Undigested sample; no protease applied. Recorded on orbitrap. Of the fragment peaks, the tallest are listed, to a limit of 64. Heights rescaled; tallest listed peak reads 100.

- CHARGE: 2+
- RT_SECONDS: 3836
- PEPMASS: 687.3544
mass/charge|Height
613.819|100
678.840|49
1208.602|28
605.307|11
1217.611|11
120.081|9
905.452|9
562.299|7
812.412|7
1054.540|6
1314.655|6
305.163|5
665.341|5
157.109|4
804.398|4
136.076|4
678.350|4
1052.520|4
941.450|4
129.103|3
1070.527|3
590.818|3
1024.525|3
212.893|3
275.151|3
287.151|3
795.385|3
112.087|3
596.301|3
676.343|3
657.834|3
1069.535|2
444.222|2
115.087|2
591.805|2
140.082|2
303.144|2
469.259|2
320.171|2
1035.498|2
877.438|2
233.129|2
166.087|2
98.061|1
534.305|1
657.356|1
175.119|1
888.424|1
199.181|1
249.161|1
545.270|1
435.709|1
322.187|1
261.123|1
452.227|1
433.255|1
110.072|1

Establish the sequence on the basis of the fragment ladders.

The precursor ion (m/z 687.3544, charge 2+) has a neutral mass of 1372.694 Da.

From the C-terminus, the y series, with water plus one proton (19.018) as its origin:
y1 166.087: +147.069 = F
y2 322.187: +156.100 = R
y3 469.259: +147.072 = F
y 812.412: +343.153 = a stretch of undetermined residues
y 941.450: +129.038 = E
y 1054.540: +113.090 = L/I
y 1217.611: +163.071 = Y
End of the y ladder to MH+: 156.09 = R

b series, reading in from the N-terminus, initial value a proton (1.007):
b2 320.171: +319.164 = possibly R + Y (order not shown)
b3 433.255: +113.084 = L/I
b4 562.299: +129.044 = E
b5 676.343: +114.044 = N
b6 804.398: +128.055 = Q
b7 905.452: +101.054 = T
b8 1052.520: +147.068 = F
b9 1208.602: +156.082 = R
Subtracting water and the last b ion from MH+: 147.09 = F

Peptide matched to the spectrum: RYLENQTFRF, computed mass 1372.689 Da. Caveat: nothing in these steps tells L from I.

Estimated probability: 99%
Annotated peaks: 166.087 = y1 | 322.187 = y2 | 469.259 = y3 | 812.412 = y6 | 941.450 = y7 | 1054.540 = y8 | 1217.611 = y9 | 320.171 = b2 | 433.255 = b3 | 562.299 = b4 | 676.343 = b5 | 804.398 = b6 | 905.452 = b7 | 1052.520 = b8 | 1208.602 = b9 | 305.163 = y2-NH3 | 452.227 = y3-NH3 | 795.385 = y6-NH3 | 303.144 = b2-NH3 | 545.270 = b4-NH3 | 888.424 = b7-NH3 | 444.222 = b7-H2O++ | 1035.498 = b8-NH3 | 596.301 = b9-NH3++ | 534.305 = a4 | 1024.525 = a8 | 678.350 = prec-H2O++ | 678.840 = prec-NH3++ | 112.087 = imm(R-NH3) | 120.081 = imm(F) | 136.076 = imm(Y)